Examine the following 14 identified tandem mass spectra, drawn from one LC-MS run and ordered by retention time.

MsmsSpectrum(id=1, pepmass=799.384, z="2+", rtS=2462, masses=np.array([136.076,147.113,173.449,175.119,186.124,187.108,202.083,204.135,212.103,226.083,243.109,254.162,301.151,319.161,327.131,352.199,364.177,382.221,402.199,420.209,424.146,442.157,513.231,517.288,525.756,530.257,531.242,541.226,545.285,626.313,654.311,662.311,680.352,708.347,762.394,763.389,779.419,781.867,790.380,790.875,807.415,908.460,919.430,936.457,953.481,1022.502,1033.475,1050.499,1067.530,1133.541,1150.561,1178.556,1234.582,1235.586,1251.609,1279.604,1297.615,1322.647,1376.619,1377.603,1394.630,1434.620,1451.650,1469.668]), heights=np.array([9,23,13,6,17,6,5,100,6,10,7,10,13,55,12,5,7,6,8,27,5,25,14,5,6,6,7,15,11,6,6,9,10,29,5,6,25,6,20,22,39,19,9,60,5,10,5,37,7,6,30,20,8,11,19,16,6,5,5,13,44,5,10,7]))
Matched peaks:
m/z 204.135: y2
m/z 936.457: b7
m/z 319.161: y3
m/z 1394.630: b11
m/z 807.415: b6
m/z 1050.499: b8
m/z 1150.561: a9
m/z 708.347: b5
m/z 420.209: y4
m/z 779.419: a6
m/z 147.113: y1
m/z 790.875: p-NH3 2+
m/z 1178.556: b9
m/z 790.380: p-H2O 2+
m/z 1251.609: a10
m/z 908.460: a7
m/z 186.124: y2-H2O
m/z 1279.604: b10
m/z 1377.603: b11-NH3
m/z 301.151: y3-H2O
m/z 545.285: b4
m/z 254.162: b2
m/z 680.352: a5
m/z 1451.650: b12
m/z 1022.502: a8
m/z 136.076: imm. Y
m/z 662.311: y6
m/z 919.430: b7-NH3
m/z 402.199: y4-H2O
m/z 531.242: y5-NH3
m/z 243.109: int. NQ
m/z 525.756: b8 2+
m/z 382.221: b3
m/z 187.108: y2-NH3
m/z 530.257: y5-H2O
m/z 1376.619: b11-H2O
m/z 517.288: a4
m/z 1033.475: b8-NH3
m/z 1434.620: b12-NH3
Possible sequences:
1. RPQYYVENQTDGK (prob. 0.99)
Observed mass: 1596.753 Da

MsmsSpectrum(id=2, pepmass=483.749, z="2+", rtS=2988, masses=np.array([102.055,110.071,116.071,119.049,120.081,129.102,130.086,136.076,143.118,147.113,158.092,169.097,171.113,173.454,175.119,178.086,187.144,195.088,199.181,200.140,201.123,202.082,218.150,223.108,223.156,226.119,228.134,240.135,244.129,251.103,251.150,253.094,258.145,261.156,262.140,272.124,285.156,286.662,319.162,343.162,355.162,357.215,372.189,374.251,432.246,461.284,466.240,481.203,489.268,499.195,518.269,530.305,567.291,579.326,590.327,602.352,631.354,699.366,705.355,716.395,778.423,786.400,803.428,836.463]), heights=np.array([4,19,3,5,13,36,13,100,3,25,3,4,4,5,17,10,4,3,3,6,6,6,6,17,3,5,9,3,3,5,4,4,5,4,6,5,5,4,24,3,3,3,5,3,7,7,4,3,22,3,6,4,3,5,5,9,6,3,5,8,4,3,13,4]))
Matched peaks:
m/z 136.076: imm. Y
m/z 129.102: y1-H2O
m/z 147.113: y1
m/z 319.162: y3
m/z 489.268: y5
m/z 223.108: a2
m/z 803.428: y8
m/z 130.086: y1-NH3
m/z 602.352: y6
m/z 228.134: int. NL
m/z 716.395: y7
m/z 432.246: y4
m/z 200.140: int. NL-CO
m/z 262.140: y2
m/z 202.082: int. SN
m/z 251.103: b2
m/z 285.156: int. NLG
m/z 372.189: int. SNLG
m/z 705.355: b7
m/z 171.113: int. LG
m/z 143.118: int. LG-CO
m/z 343.162: int. GIGD
m/z 699.366: y7-NH3
m/z 244.129: y2-H2O
m/z 786.400: y8-NH3
Possible sequences:
1. YSNLGIGDK (prob. 0.99)
Observed mass: 965.483 Da

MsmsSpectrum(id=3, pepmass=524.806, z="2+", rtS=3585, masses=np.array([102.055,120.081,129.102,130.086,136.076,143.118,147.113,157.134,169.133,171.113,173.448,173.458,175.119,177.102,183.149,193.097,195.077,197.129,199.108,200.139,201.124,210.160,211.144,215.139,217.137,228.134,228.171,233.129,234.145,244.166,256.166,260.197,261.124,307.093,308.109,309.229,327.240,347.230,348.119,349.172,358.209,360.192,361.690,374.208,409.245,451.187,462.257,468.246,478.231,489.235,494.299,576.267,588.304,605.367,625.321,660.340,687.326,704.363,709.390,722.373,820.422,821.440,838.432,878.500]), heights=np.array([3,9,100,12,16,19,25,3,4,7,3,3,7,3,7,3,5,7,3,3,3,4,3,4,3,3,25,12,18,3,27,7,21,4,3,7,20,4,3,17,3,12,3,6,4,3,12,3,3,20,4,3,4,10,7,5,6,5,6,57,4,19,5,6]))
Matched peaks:
m/z 129.102: y1-H2O
m/z 722.373: y6
m/z 147.113: y1
m/z 228.171: b2
m/z 489.235: int. PYID
m/z 327.240: b3
m/z 821.440: y7
m/z 234.145: y2
m/z 349.172: y3
m/z 136.076: imm. Y
m/z 360.192: int. VPY
m/z 130.086: y1-NH3
m/z 462.257: y4
m/z 625.321: y5
m/z 309.229: b3-H2O
m/z 374.208: int. PYI
m/z 704.363: y6-H2O
m/z 210.160: b2-H2O
m/z 576.267: int. PYIDS
m/z 361.690: y6 2+
m/z 211.144: b2-NH3
Possible sequences:
1. VKVPYIDSK (prob. 0.99)
Observed mass: 1047.597 Da
Likely interfering peptide: NPETNFSLK [z=2] - y2 260.197, y3 347.230, y4 494.299, y6 709.390, y7 838.432

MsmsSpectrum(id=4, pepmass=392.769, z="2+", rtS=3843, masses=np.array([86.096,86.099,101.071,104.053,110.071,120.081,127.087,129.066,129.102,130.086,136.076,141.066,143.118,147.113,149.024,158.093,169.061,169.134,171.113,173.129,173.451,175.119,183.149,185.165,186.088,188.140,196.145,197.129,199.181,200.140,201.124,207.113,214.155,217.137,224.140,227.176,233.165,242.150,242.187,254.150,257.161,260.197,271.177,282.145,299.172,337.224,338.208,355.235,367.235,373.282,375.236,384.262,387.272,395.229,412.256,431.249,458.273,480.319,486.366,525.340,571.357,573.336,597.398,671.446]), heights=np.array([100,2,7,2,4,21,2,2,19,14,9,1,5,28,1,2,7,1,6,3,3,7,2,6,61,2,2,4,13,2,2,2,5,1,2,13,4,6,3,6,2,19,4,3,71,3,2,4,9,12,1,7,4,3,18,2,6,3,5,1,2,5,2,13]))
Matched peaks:
m/z 86.096: imm. L/I
m/z 299.172: b3
m/z 186.088: int. GQ
m/z 147.113: y1
m/z 260.197: y2
m/z 129.102: y1-H2O
m/z 412.256: b4
m/z 130.086: y1-NH3
m/z 199.181: int. IL-CO
m/z 227.176: int. IL
m/z 671.446: y6
m/z 373.282: y3
m/z 101.071: imm. Q
m/z 384.262: a4
m/z 171.113: b2
m/z 242.150: int. QI
m/z 486.366: y4
m/z 214.155: int. QI-CO
m/z 143.118: a2
m/z 355.235: int. QIL
m/z 271.177: a3
m/z 282.145: b3-NH3
m/z 395.229: b4-NH3
m/z 242.187: y2-H2O
m/z 158.093: int. GQ-CO
m/z 597.398: y5-NH3
m/z 525.340: b5
Possible sequences:
1. IGQILIK (prob. 0.99)
Observed mass: 783.523 Da

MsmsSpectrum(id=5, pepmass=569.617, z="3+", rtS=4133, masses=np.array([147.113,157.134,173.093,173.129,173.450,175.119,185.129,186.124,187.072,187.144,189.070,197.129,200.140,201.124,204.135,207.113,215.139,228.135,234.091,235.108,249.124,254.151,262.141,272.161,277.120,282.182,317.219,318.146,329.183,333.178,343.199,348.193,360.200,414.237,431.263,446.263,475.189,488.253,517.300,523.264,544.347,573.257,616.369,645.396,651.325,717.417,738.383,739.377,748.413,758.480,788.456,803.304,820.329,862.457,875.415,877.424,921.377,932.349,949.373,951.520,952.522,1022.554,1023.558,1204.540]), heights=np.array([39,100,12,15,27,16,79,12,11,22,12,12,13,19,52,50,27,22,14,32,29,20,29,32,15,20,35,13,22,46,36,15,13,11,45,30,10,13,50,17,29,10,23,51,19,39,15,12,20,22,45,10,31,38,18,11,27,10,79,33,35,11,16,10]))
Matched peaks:
m/z 949.373: b8
m/z 204.135: y2
m/z 645.396: y6
m/z 431.263: y4
m/z 147.113: y1
m/z 317.219: y3
m/z 820.329: b7
m/z 544.347: y5
m/z 921.377: a8
m/z 758.480: y7
m/z 329.183: int. TLN
m/z 234.091: a2
m/z 186.124: y2-H2O
m/z 414.237: y4-NH3
m/z 932.349: b8-NH3
m/z 803.304: b7-NH3
m/z 475.189: b8 2+
Possible sequences:
1. C[Carbamidomethyl]TDRETGELTLNLGK (prob. 0.99)
Observed mass: 1705.829 Da

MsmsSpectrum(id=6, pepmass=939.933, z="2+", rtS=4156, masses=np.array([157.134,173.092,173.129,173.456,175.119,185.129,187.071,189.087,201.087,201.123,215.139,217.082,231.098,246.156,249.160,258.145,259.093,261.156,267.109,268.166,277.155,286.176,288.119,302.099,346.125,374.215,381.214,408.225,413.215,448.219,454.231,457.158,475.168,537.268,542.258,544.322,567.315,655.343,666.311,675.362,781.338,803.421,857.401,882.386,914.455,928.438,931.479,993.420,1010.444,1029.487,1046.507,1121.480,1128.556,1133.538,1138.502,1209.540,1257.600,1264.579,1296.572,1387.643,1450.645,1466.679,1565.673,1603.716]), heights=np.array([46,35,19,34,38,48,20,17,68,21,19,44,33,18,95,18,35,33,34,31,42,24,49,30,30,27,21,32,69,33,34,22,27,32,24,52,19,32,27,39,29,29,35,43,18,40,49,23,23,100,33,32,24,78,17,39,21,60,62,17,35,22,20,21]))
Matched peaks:
m/z 1029.487: y9
m/z 249.160: a2
m/z 413.215: y3
m/z 277.155: b2
m/z 928.438: y8
m/z 857.401: y7
m/z 655.343: y5
m/z 346.125: int. SEE
m/z 475.168: int. SEEE
m/z 1128.556: y10
m/z 542.258: y4
m/z 1257.600: y11
m/z 1603.716: b14
m/z 258.145: y2-H2O
Possible sequences:
1. YLSEEEVTASDLEHEK (prob. 0.99)
Observed mass: 1877.851 Da
Likely interfering peptide: AEIDGEMSDQQMGLQAR [z=2] - y1 175.119, b2 201.087, y2 246.156, y3 374.215, y5 544.322, y6 675.362, y7 803.421, y8 931.479, y9 1046.507, y10 1133.538, y11 1264.579, y13 1450.645, y14 1565.673

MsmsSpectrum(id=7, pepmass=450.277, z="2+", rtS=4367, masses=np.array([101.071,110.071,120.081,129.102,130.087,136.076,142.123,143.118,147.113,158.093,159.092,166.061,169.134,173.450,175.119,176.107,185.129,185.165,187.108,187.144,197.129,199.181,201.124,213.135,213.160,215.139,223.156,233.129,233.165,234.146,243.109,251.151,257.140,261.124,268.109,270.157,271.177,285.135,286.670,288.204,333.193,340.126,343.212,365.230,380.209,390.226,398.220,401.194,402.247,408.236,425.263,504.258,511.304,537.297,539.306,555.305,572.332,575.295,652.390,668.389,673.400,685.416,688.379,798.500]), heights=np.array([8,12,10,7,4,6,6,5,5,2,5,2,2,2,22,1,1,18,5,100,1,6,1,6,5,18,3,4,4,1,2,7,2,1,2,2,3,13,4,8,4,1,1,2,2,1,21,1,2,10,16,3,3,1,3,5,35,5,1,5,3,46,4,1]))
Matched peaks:
m/z 187.144: a2
m/z 685.416: y5
m/z 572.332: y4
m/z 175.119: y1
m/z 398.220: int. IFH
m/z 215.139: b2
m/z 425.263: y3
m/z 285.135: int. FH
m/z 110.071: imm. H
m/z 408.236: y3-NH3
m/z 120.081: imm. F
m/z 288.204: y2
m/z 251.151: int. HL
m/z 668.389: y5-NH3
m/z 555.305: y4-NH3
m/z 286.670: y4 2+
m/z 223.156: int. HL-CO
m/z 271.177: y2-NH3
m/z 511.304: int. IIFH
m/z 257.140: int. FH-CO
m/z 158.093: y1-NH3
m/z 798.500: y6
m/z 197.129: b2-H2O
m/z 343.212: y5 2+
Possible sequences:
1. TIIFHLR (prob. 0.99)
Observed mass: 898.539 Da

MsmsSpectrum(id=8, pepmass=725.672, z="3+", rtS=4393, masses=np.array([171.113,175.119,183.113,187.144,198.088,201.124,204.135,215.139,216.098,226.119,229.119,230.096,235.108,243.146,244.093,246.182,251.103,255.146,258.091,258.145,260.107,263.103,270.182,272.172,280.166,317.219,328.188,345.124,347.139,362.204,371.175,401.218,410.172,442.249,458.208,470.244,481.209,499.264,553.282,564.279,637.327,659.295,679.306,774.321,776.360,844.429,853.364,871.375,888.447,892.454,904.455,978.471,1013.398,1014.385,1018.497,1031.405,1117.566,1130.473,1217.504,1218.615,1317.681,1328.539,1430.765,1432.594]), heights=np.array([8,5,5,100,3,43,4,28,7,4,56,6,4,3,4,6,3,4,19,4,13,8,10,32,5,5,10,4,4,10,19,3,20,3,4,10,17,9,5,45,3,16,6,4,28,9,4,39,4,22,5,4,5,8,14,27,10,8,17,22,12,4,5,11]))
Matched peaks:
m/z 187.144: a2
m/z 871.375: y8
m/z 215.139: b2
m/z 1031.405: y9
m/z 1217.504: y11
m/z 659.295: y6
m/z 1432.594: y13
m/z 270.182: int. LGV
m/z 362.204: y4
m/z 499.264: y5
m/z 1014.385: y9-NH3
m/z 1130.473: y10
m/z 216.098: int. GTG
m/z 1013.398: y9-H2O
m/z 853.364: y8-H2O
m/z 1328.539: y12-NH3
m/z 347.139: int. MQS
m/z 774.321: y7
m/z 204.135: y2
m/z 198.088: int. GTG-H2O
Possible sequences:
1. TILGVMQSQSVC[Carbamidomethyl]PDC[Carbamidomethyl]HGTGK (prob. 0.99)
Observed mass: 2173.994 Da

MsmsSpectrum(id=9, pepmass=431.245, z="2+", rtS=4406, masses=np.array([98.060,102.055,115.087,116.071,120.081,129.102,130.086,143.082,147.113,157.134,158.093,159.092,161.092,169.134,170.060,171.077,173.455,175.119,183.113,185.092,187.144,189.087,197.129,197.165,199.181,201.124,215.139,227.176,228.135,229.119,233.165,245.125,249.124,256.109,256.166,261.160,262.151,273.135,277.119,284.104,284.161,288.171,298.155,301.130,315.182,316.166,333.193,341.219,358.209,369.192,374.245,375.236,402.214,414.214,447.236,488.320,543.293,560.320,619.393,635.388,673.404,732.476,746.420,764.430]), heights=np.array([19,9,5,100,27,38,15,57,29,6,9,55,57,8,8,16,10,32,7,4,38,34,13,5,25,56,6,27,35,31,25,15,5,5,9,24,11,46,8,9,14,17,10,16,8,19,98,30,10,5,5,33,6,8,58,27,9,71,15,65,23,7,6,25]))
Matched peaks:
m/z 333.193: y2
m/z 560.320: y4
m/z 447.236: y3
m/z 161.092: a2
m/z 159.092: imm. W
m/z 129.102: y1-H2O
m/z 189.087: b2
m/z 341.219: int. ILN
m/z 147.113: y1
m/z 673.404: y5
m/z 316.166: y2-NH3
m/z 171.077: b2-H2O
m/z 130.086: y1-NH3
m/z 284.161: b3-H2O
m/z 543.293: y4-NH3
m/z 315.182: y2-H2O
m/z 414.214: int. LNW
Possible sequences:
1. STILNWK (prob. 0.99)
Observed mass: 860.475 Da

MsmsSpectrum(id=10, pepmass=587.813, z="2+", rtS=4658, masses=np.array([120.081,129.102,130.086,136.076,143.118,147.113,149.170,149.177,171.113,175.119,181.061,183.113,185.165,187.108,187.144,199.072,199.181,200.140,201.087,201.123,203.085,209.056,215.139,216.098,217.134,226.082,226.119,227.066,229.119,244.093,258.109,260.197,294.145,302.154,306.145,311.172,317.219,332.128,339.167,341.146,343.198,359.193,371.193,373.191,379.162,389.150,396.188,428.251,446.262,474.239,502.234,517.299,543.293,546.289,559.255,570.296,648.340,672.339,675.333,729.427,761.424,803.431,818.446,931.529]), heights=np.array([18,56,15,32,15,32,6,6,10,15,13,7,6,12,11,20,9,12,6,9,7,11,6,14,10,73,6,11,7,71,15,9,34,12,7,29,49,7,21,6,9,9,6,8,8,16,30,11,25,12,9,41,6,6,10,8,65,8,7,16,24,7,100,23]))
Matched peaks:
m/z 818.446: y8
m/z 226.082: b2-H2O
m/z 244.093: b2
m/z 648.340: y6
m/z 129.102: y1-H2O
m/z 317.219: y3
m/z 517.299: y5
m/z 147.113: y1
m/z 396.188: b4-H2O
m/z 446.262: y4
m/z 761.424: y7
m/z 931.529: y9
m/z 339.167: b3-H2O
m/z 389.150: int. MAEG
m/z 143.118: int. IG-CO
m/z 258.109: int. AEG
m/z 130.086: y1-NH3
m/z 216.098: a2
m/z 302.154: int. GLM
m/z 227.066: b2-NH3
m/z 428.251: y4-H2O
m/z 171.113: int. IG
m/z 260.197: y2
m/z 373.191: int. GLMA
m/z 203.085: int. MA
m/z 332.128: int. MAE
m/z 201.087: int. AE
m/z 371.193: int. AEGI
Possible sequences:
1. ENIGLMAEGIK (prob. 0.99)
Observed mass: 1173.611 Da

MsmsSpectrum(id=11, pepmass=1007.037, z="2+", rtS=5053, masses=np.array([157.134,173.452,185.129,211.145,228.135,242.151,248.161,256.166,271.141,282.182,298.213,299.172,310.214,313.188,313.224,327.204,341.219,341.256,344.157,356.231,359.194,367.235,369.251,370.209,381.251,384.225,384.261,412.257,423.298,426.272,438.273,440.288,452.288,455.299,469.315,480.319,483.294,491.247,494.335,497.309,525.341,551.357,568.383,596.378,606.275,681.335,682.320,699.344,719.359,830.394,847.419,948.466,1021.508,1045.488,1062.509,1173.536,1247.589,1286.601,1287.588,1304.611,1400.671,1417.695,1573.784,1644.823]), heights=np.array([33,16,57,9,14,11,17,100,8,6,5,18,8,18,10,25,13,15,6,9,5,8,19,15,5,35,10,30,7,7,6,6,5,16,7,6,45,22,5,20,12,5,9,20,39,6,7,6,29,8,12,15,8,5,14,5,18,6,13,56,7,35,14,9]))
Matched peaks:
m/z 256.166: b3
m/z 185.129: b2
m/z 1304.611: y12
m/z 606.275: y5
m/z 1417.695: y13
m/z 157.134: a2
m/z 719.359: y6
m/z 327.204: int. GVIG
m/z 491.247: y4
m/z 497.309: b6
m/z 596.378: b7
m/z 369.251: b4
m/z 313.188: int. AIAG
m/z 1247.589: y11
m/z 248.161: y2
m/z 341.256: a4
m/z 948.466: y8
m/z 1062.509: y9
m/z 1573.784: y15
m/z 228.135: int. AGV
m/z 1287.588: y12-NH3
m/z 341.219: int. IAGV
m/z 847.419: y7
m/z 242.151: int. QI
m/z 1644.823: y16
m/z 568.383: a7
m/z 830.394: y7-NH3
m/z 1400.671: y13-NH3
m/z 469.315: a6
m/z 1286.601: y12-H2O
m/z 344.157: int. QNT
m/z 440.288: b5
m/z 298.213: int. IAI
m/z 359.194: y3-H2O
m/z 1045.488: y9-NH3
m/z 1173.536: y10-NH3
Possible sequences:
1. AIAIAGVIGGQNTQIDNETK (prob. 0.99)
Observed mass: 2012.059 Da

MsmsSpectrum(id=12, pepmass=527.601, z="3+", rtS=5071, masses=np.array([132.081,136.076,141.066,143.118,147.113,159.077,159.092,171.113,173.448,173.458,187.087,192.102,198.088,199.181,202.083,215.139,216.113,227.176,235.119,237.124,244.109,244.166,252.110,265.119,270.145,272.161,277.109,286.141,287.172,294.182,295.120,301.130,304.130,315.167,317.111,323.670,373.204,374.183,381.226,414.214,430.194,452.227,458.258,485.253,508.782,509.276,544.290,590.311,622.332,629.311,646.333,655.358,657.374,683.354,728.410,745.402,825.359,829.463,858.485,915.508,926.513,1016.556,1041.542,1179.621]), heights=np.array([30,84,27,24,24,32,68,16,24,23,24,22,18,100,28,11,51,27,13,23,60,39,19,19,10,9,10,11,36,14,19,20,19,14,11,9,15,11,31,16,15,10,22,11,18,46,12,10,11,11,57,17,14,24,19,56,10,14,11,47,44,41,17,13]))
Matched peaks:
m/z 136.076: imm. Y
m/z 159.092: imm. W
m/z 244.109: int. GW
m/z 646.333: y5
m/z 745.402: y6
m/z 216.113: int. GW-CO
m/z 915.508: y8
m/z 509.276: y4
m/z 1016.556: y9
m/z 159.077: b2
m/z 141.066: b2-H2O
m/z 143.118: int. GI-CO
m/z 147.113: y1
m/z 683.354: y11 2+
m/z 237.124: int. YT-CO
m/z 458.258: y8 2+
m/z 252.110: int. HN
m/z 265.119: int. YT
m/z 198.088: b3-H2O
m/z 508.782: y9 2+
m/z 171.113: int. GI
m/z 373.204: y6 2+
m/z 294.182: y2
m/z 1179.621: y10
m/z 858.485: y7
m/z 629.311: y5-NH3
m/z 452.227: int. VHNT
m/z 590.311: y10 2+
m/z 272.161: int. TGI
m/z 323.670: y5 2+
Possible sequences:
1. GTGWYTGIVHNTFK (prob. 0.99)
Observed mass: 1579.781 Da
Likely interfering peptide: LLSGGIDPTALYHPK [z=3] - b2 227.176, y2 244.166, y3 381.226, y4 544.290, y5 657.374, y6 728.410, y7 829.463, y8 926.513, y9 1041.542

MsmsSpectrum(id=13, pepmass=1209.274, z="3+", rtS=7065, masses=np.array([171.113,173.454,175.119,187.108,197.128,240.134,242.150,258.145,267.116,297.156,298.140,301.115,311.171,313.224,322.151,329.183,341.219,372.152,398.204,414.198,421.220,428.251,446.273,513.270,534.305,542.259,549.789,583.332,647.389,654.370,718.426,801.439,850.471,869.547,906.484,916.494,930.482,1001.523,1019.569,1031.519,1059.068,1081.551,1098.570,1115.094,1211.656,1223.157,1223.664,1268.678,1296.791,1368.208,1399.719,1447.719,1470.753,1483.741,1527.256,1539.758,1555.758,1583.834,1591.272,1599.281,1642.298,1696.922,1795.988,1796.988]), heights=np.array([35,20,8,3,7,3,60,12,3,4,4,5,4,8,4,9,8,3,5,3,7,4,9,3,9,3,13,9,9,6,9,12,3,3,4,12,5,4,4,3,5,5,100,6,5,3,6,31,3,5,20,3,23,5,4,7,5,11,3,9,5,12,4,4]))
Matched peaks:
m/z 1098.570: y10
m/z 242.150: b3
m/z 171.113: b2
m/z 549.789: y10 2+
m/z 258.145: int. AVS
m/z 801.439: y7
m/z 647.389: int. PSHVLL
m/z 534.305: int. PSHVL
m/z 329.183: int. SLQ
m/z 446.273: y4
m/z 583.332: y5
m/z 313.224: a4
m/z 175.119: y1
m/z 341.219: b4
m/z 421.220: int. PSHV
m/z 197.128: int. VP
m/z 654.370: y6
m/z 1115.094: y21-H2O 2+
m/z 1081.551: y10-NH3
m/z 930.482: y8
m/z 322.151: int. PSH
m/z 428.251: b5
m/z 1001.523: y9
m/z 311.171: int. SLQ-H2O
m/z 298.140: int. PAE
m/z 240.134: int. AVS-H2O
m/z 187.108: int. VS
m/z 1591.272: y31-NH3 2+
Possible sequences:
1. GIAVSSGSAC[Carbamidomethyl]SSDSLQPSHVLLAM[Oxidation]GVPAEFAHGTLR (prob. 0.90)
Observed mass: 3624.800 Da

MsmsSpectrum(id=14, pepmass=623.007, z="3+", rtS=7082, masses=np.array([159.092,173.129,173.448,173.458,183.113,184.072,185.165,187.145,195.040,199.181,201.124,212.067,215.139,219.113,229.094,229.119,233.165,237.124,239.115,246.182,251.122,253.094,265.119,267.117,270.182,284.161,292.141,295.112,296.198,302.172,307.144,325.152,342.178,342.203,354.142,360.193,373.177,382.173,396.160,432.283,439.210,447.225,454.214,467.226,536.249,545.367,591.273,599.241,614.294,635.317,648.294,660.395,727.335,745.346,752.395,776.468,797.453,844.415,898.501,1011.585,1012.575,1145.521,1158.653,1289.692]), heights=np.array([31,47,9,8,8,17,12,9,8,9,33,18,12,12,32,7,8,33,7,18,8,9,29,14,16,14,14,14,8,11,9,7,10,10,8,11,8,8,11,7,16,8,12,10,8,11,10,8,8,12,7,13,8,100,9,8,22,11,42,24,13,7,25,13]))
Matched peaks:
m/z 173.129: y3 2+
m/z 898.501: y8
m/z 201.124: b2
m/z 1158.653: y10
m/z 1011.585: y9
m/z 797.453: y7
m/z 246.182: y2
m/z 284.161: int. SLT-H2O
m/z 660.395: y6
m/z 1289.692: y11
m/z 302.172: int. SLT
m/z 396.160: int. TYM
m/z 545.367: y5
m/z 467.226: int. ITHD
m/z 354.142: int. THD
m/z 183.113: b2-H2O
m/z 296.198: b3-H2O
m/z 432.283: y4
Possible sequences:
1. LSLTYMFITHDLSVVK (prob. 0.99)
Observed mass: 1865.999 Da
Likely interfering peptide: NNLGVILDWVPGHFC[Carbamidomethyl]K [z=3] - b2 229.094, y2 307.144, b3 342.178, y3 454.214, y4 591.273, y5 648.294, y6 745.346, y7 844.415, y9 1145.521

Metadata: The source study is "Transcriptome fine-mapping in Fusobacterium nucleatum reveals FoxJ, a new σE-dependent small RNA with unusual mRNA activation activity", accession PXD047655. This sample is of Fusobacterium nucleatum subsp. nucleatum ATCC 23726 origin. Digestion: trypsin. Precursors were fragmented using HCD; instrument: Orbitrap Fusion.